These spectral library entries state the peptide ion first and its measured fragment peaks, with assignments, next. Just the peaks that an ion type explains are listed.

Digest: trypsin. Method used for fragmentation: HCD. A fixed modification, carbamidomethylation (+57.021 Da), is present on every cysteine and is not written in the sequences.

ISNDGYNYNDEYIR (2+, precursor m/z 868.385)
{173.129, 14} a(2),{175.119, 27} y(1),{183.113, 6} b(2)-H2O,{201.124, 17} b(2),{202.082, 10} int(SN),{230.077, 23} int(ND),{278.115, 7} int(YN),{287.100, 9} int(NDG),
{288.203, 14} y(2),{317.110, 14} int(SND),{374.131, 9} int(SNDG),{430.197, 8} b(4),{451.269, 18} y(3),{580.308, 33} y(4),{695.339, 20} y(5),{792.355, 7} y(6)-NH3,
{809.381, 54} y(6),{972.440, 57} y(7),{1069.468, 12} y(8)-NH3,{1086.488, 100} y(8),{1249.563, 38} y(9),{1306.566, 63} y(10),{1421.593, 32} y(11),{1535.649, 16} y(12),
{1605.657, 8} y(13)-NH3,{1622.664, 23} y(13)
ID confidence: 99%

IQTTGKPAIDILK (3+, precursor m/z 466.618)
{147.113, 78} y(1),{169.098, 8} int(PA),{175.107, 8} int(TT-CO),{185.093, 11} int(TT-H2O),{186.124, 56} int(GK),{187.145, 8} y(3)^2,{201.123, 6} int(ID-CO),{203.104, 9} int(TT),
{225.124, 24} b(2)-NH3,{226.155, 15} int(KP),{229.121, 9} int(ID),{242.150, 27} b(2),{260.197, 21} y(2),{287.171, 10} int(TGK),{373.281, 11} y(3),{385.246, 18} y(7)^2,
{397.209, 19} int(PAID),{510.292, 18} int(PAIDI),{578.846, 25} y(11)^2,{601.395, 10} y(5),{623.379, 8} int(PAIDIL),{633.870, 8} y(12)-H2O^2,{634.367, 35} y(12)-NH3^2,{672.435, 10} y(6),
{769.484, 100} y(7),{954.600, 14} y(9),{1055.656, 7} y(10)
ID confidence: 99%

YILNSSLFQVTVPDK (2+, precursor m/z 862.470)
{199.181, 7} int(IL-CO),{200.140, 5} int(LN-CO),{201.123, 10} int(SL),{202.083, 6} int(NS),{213.086, 8} int(PD),{227.173, 5} int(IL),{228.134, 13} int(LN),{249.160, 100} a(2),
{262.140, 12} y(2),{276.134, 7} int(FQ),{277.155, 62} b(2),{315.165, 6} int(LNS),{359.193, 90} y(3),{390.241, 5} b(3),{458.253, 14} y(4),{559.311, 13} y(5),
{658.370, 12} y(6),{786.437, 7} y(7),{933.505, 18} y(8),{1046.577, 13} y(9),{1133.618, 9} y(10),{1220.647, 12} y(11),{1334.709, 19} y(12),{1447.764, 12} y(13),
{1448.763, 14} y(13) 13C
ID confidence: 99%

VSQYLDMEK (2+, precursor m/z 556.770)
{129.102, 100} y(1)-H2O,{130.086, 60} y(1)-NH3,{136.076, 90} imm. Y,{147.113, 87} y(1),{159.113, 54} a(2),{187.110, 27} b(2),{258.146, 14} y(2)-H2O,{276.154, 23} y(2),
{297.156, 16} b(3)-H2O,{298.141, 16} b(3)-NH3,{379.163, 14} int(SQY),{392.182, 24} int(YLD),{407.196, 37} y(3),{454.711, 31} y(7)-H2O^2,{522.220, 48} y(4),{635.308, 42} y(5),
{798.368, 92} y(6),{909.406, 33} y(7)-NH3,{926.431, 19} y(7),{995.460, 13} y(8)-H2O,{1013.462, 75} y(8)
ID confidence: 99%

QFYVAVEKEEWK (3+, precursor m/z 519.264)
{159.092, 29} imm. W,{171.113, 16} int(VA),{235.145, 36} int(YV-CO),{248.140, 15} a(2),{258.124, 8} b(2)-H2O,{263.140, 13} int(YV),{333.194, 23} y(2),{360.193, 6} y(5)^2,
{415.708, 9} y(6)-H2O^2,{422.173, 9} b(3)-NH3,{444.228, 6} y(3)-H2O,{462.237, 6} y(3),{474.247, 12} y(7)^2,{509.765, 38} y(8)^2,{513.265, 13} parent-H2O^3,{513.596, 15} parent-NH3^3,
{559.303, 14} y(9)^2,{573.272, 9} y(4)-H2O,{591.289, 45} y(4),{640.834, 10} y(10)^2,{690.366, 8} b(6)-H2O,{719.378, 100} y(5),{830.408, 9} y(6)-H2O,{848.417, 38} y(6),
{947.485, 17} y(7),{1018.520, 31} y(8)
ID confidence: 99%